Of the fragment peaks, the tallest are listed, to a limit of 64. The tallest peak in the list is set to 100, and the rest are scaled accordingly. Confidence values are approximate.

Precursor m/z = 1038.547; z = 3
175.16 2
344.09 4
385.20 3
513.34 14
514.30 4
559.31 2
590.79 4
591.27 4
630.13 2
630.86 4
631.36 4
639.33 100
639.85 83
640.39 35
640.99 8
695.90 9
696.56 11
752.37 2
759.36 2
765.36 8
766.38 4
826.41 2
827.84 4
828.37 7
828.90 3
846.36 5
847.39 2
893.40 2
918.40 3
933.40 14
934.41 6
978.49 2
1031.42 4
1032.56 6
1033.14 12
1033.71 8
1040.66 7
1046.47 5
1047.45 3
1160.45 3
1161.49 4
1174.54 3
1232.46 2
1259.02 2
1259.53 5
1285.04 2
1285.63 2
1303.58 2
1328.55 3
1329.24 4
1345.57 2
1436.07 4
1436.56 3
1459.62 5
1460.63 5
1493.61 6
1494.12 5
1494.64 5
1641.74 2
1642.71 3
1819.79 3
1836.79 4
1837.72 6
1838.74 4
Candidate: KDGSASGTTLLEALDC(triox)ILPPTRPTDKPLR (prob. 90%)
Formula: C132H225N37O47S
Explained intensity: 38%
Backbone bonds with an ion: 13 of 28
Protein match: Elongation factor 1-alpha 1 (Eef1a1, P10126)
Position in protein: 219-247
Order not fixed by the main ion series: G3-A5, S6-L10, A13-D15, C16-I17, P19-R22, P23-D25, P27-L28
Peak labels:
m/z 175.16: y1
m/z 385.20: y3
m/z 513.34: y4
m/z 514.30: y4+i
m/z 639.33: y11^2
m/z 695.90: y12^2
m/z 826.41: y7
m/z 918.40: b10
m/z 933.40: y16-18^2 or y16-17^2
m/z 1031.42: b11
m/z 1160.45: b12
m/z 1328.55: y24^2
m/z 1436.07: y27^2
m/z 1459.62: b15
m/z 1460.63: b15+i
m/z 1493.61: y28^2
m/z 1836.79: b18

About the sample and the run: The sample originates from Mus musculus. Cleaved with trypsin. Instrument and fragmentation method: Orbitrap Fusion Lumos, HCD. Expect fragment mass errors of up to 0.5 m/z.